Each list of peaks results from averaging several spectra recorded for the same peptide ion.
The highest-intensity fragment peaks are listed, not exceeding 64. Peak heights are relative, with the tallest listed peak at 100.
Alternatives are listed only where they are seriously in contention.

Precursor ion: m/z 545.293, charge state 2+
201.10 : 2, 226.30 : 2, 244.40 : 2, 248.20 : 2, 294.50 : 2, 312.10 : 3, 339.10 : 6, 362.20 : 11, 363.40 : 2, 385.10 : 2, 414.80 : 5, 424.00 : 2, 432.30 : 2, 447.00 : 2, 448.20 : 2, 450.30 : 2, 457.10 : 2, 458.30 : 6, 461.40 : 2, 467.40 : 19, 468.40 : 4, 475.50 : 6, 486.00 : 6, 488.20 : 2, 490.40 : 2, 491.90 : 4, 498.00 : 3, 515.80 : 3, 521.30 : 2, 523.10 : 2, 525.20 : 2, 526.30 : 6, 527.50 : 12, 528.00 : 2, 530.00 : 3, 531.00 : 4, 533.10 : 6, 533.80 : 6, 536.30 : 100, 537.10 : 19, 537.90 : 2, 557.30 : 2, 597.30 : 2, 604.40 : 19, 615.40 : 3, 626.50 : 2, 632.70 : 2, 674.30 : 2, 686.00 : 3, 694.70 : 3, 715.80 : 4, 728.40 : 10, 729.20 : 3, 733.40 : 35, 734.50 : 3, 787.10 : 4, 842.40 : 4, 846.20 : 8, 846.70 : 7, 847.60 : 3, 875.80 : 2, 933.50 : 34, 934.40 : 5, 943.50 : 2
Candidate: GVSLEEINTK (high)
Backbone bonds with an ion: 7 of 9 | From protein: Cytochrome c oxidase subunit 6, mitochondrial (cox6, Q9UTF6) | Residues: 41-50 | Protein's organism: Schizosaccharomyces pombe | Order not shown by the fragments: G1-V2, S3-L4
Peaks accounted for:
mz,ion
248.20,y2
362.20,y3
363.40,y3 13C
467.40,y8++
536.30,parent-H2O++
597.30,b6-H2O
604.40,y5
615.40,b6
728.40,b7
733.40,y6
734.50,y6 13C
842.40,b8
933.50,y8
934.40,y8 13C
943.50,b9

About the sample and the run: This one is from Schizosaccharomyces pombe. Fragmentation: CID. Expect fragment mass errors of up to 0.5 m/z.